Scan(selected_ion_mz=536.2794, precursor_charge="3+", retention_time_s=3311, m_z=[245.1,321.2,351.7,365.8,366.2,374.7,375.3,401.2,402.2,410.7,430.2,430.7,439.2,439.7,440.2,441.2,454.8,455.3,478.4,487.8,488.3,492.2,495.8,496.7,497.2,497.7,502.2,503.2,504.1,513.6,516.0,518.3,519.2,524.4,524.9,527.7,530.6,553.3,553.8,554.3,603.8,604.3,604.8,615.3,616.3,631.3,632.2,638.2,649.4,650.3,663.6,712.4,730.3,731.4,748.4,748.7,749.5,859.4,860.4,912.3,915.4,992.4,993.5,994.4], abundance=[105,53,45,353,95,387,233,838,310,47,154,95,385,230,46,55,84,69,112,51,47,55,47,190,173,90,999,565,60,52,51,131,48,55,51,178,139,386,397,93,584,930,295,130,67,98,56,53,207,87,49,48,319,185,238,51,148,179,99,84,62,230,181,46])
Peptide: [TMTpro]-AADSVEDITPER
Assignment confidence: 99%
Precursor mass error: -0.4 ppm | Intensity explained: 59% | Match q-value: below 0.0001 | Protein: DNA topoisomerase 1 (topA, A0A291QD26) | Precursor neutral mass: 1605.816 Da | Order taken from the database: A1-S4, P10-R12
Assigned peaks: y6^2 = 365.8; b5^2 = 374.7; y3 = 401.2; y3 isotope = 402.2; y7^2 or b6-H2O^2 = 430.2; b6^2 = 439.2; b7-H2O^2 = 487.8; b7^2 = 496.7; y4 = 502.2; prec-H2O^3 = 530.6; b8^2 = 553.8; b9^2 = 604.3; y5 = 615.3; b4-H2O = 631.3; b4 = 649.4; b4 isotope = 650.3; y6 = 730.3; y6 isotope = 731.4; b5 = 748.4; y7 = 859.4; y7 isotope = 860.4; b7 = 992.4; b7 isotope = 993.5

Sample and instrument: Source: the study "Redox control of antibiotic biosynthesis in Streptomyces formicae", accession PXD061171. Origin (species): Streptomyces formicae. Conditions of this sample: material: whole-cell biomass; medium: SFM agar; time: 5 days growth. The digestion used trypsin. The mass spectrometer used was Orbitrap Eclipse, with CID as the fragmentation method. Low-resolution MS/MS; allow 0.5 m/z on fragment masses.